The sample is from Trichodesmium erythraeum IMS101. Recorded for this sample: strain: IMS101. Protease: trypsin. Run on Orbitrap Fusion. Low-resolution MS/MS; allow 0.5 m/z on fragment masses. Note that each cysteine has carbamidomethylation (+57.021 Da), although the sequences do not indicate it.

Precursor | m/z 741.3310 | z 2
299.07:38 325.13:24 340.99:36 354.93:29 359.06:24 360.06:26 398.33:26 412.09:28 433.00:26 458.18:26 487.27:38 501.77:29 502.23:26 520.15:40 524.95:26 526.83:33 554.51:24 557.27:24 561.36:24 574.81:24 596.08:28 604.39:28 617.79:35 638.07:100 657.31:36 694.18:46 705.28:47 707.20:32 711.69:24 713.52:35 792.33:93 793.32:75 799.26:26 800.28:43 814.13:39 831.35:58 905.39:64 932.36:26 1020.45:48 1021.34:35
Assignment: GGSM(+15.99)LDISSDDNVR, probability 0.90
Modified residues: oxidation on M4
Elemental formula: C57H96N18O26S
Bond coverage: 4 of 13
Source protein: Uncharacterized protein (Tery_4245, Q10WX9)
Protein positions: 94-107
Species: Trichodesmium erythraeum
Measured neutral mass: 1480.647 Da
Order not shown by the fragments: G1-L5, S9-R14
Fragment matches: 792.33: y(7), 905.39: y(8), 1020.45: y(9), 705.28: y(6), 1021.34: y(9) iso1, 501.77: y(9)-18(2+)